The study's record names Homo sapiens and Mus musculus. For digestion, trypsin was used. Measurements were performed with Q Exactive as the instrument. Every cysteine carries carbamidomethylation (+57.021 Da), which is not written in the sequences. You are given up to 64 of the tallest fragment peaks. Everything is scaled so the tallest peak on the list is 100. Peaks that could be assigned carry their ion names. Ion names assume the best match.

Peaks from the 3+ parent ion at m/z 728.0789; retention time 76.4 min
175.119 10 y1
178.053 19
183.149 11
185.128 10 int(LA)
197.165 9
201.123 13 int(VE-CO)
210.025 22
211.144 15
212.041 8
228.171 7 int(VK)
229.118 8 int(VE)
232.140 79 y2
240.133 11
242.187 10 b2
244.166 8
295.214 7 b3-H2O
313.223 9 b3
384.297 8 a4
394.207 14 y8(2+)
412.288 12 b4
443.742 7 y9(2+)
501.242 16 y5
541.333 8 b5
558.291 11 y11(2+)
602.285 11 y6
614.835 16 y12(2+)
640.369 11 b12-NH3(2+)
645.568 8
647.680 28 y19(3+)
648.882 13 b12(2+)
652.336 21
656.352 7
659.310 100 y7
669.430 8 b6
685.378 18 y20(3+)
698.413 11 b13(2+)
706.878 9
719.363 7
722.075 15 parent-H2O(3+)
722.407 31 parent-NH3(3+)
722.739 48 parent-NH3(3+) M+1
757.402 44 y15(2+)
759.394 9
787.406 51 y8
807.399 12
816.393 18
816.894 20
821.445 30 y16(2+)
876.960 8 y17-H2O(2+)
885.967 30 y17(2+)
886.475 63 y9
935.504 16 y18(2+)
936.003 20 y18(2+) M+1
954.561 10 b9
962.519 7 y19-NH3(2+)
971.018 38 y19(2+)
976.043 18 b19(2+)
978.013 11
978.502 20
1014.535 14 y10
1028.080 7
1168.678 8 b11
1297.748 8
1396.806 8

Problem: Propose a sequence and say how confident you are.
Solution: KLAVEKGIDLTQVKGTGPDGR, secure